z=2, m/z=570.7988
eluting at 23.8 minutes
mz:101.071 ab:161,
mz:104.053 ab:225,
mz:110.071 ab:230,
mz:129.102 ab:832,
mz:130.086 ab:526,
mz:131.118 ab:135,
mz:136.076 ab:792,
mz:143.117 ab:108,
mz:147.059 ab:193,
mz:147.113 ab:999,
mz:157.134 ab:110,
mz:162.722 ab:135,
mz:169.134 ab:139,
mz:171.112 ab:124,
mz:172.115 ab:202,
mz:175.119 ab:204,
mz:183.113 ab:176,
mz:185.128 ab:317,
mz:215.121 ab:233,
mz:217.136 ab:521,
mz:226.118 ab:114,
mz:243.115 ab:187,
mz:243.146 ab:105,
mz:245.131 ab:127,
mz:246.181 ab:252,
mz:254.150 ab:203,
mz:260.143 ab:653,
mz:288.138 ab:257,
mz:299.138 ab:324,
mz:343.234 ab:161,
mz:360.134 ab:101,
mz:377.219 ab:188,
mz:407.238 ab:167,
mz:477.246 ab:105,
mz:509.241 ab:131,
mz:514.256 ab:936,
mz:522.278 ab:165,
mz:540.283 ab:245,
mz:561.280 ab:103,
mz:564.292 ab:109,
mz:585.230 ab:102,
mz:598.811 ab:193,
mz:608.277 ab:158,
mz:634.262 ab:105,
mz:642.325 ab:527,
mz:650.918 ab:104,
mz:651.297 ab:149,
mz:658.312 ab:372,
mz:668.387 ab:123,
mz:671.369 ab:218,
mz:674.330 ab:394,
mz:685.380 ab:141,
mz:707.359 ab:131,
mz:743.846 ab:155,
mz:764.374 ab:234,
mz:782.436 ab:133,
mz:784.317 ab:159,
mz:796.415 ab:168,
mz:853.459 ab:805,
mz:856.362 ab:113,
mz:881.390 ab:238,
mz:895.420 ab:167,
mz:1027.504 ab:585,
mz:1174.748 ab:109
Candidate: IC(pam)ANKYMVK [75%]
Observed mass: 1139.583 Da
Peak annotations: y1 = 147.11; y2 = 246.18; y3 = 377.22; y4 = 540.28; y7 = 853.46; y8 = 1027.50; y8^2 = 514.26; b2 = 288.14; b6 = 764.37; b7 = 895.42; y1-H2O = 129.10; y1-NH3 = 130.09; a2 = 260.14; internal NK = 243.15; internal C(pam)AN = 360.13; internal ANKY = 477.25; imm(M) = 104.05; imm(Y) = 136.08

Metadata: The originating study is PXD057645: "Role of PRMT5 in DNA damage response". The sample is from Homo sapiens. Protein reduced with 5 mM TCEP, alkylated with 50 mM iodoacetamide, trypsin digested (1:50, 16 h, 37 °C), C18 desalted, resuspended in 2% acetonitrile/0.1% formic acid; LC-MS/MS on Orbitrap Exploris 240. Protease used: trypsin. Mass spectrometer: Orbitrap Exploris 240. Fragmentation method: HCD.